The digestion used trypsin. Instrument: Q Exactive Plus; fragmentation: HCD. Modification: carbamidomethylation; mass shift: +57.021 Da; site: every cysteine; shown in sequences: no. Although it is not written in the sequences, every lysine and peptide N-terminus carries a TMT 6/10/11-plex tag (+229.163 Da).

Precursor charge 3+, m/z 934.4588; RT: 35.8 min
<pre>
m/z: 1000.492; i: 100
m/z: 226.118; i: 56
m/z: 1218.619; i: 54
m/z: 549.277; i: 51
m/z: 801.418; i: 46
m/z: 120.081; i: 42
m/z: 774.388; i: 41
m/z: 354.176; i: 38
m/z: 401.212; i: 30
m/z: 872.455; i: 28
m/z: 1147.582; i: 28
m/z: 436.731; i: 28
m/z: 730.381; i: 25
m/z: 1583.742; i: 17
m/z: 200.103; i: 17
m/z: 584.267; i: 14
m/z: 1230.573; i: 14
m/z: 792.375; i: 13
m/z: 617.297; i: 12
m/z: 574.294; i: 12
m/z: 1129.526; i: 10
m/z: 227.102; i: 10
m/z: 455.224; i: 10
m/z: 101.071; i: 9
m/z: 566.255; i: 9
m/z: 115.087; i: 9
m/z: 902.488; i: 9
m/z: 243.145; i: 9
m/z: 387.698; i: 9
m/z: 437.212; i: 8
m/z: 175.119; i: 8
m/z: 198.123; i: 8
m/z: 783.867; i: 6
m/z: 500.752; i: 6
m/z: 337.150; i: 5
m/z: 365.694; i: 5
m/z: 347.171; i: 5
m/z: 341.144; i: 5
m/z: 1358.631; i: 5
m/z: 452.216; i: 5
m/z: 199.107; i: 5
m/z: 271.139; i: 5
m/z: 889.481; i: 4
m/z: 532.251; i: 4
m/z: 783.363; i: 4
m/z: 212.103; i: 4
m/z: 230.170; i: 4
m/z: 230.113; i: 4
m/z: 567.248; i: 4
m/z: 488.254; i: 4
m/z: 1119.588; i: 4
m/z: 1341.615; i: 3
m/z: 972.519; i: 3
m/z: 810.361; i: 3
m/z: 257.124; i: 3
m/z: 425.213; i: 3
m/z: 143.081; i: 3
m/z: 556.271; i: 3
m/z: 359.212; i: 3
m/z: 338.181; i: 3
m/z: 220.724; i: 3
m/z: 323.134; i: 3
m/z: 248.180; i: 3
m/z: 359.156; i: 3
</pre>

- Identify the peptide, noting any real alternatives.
  EEELAAQFAPQQTEPEPQPGGYR [0.99]

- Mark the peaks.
  y_1 = 175.119; y_2 = 338.181; y_5 = 549.277; y_7 = 774.388; y_7(2+) = 387.698; y_8(2+) = 452.216; y_9 = 1000.492; y_10 = 1129.526; y_11 = 1230.573; y_12 = 1358.631; y_14 = 1583.742; y_14(2+) = 792.375; b_1 = 359.212; b_2 = 488.254; b_3 = 617.297; b_4 = 730.381; b_5 = 801.418; b_6 = 872.455; b_8 = 1147.582; b_9 = 1218.619; y_5-NH3 = 532.251; y_12-NH3 = 1341.615; y_14-H2O(2+) = 783.363; y_14-NH3(2+) = 783.867; a_8 = 1119.588; int. AA-CO = 115.087; int. AA = 143.081; int. PQ-CO = 198.123; int. EP-CO = 199.107; int. AQ = 200.103; int. PGG = 212.103; int. PQ = 226.118; int. EP = 227.102; int. QT = 230.113; int. QQ = 257.124; int. AAQ = 271.139; int. QTE-H2O = 341.144; int. AQF = 347.171; int. PQQ = 354.176; int. QTE = 359.156; int. APQQ = 425.213; int. PQPGG = 437.212; int. PQQT = 455.224; int. PQQTE = 584.267; imm. Q = 101.071; imm. F = 120.081; tag ion = 230.170

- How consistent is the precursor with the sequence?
  The calculated value is m/z 934.4575, and the resulting error is +1.4 ppm.

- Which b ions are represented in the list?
  b1, b2, b3, b4, b5, b6, b8 and b9.

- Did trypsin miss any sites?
  The peptide contains none.

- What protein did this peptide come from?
  Uncharacterized protein (E8L03_00325, A0ABX6NA38), residues 395 to 417; the same sequence is also encoded elsewhere (other genes: 1).